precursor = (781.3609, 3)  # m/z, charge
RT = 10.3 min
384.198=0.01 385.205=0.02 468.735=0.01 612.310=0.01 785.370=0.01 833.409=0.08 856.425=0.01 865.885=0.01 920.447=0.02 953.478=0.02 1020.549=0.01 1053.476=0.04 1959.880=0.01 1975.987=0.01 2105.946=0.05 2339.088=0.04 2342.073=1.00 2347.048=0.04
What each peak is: 865.89: y15^2, 2105.95: y18, 1053.48: y18^2, 384.20: b3, 612.31: b5, 2342.07: precursor
Possible identities: {"VHFVEPGRPC(+57.02)SC(+57.02)SAQTEQPR": "60%"}
Observed mass: 2341.061 Da

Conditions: Organism of origin: Akkermansia muciniphila ATCC BAA-835. Experimental condition: strain: ATCC BAA-835; treatment: monoculture; medium: BHI base medium; material: cell pellet; time: 24 h. Digest: trypsin. MS/MS acquired on timsTOF Pro.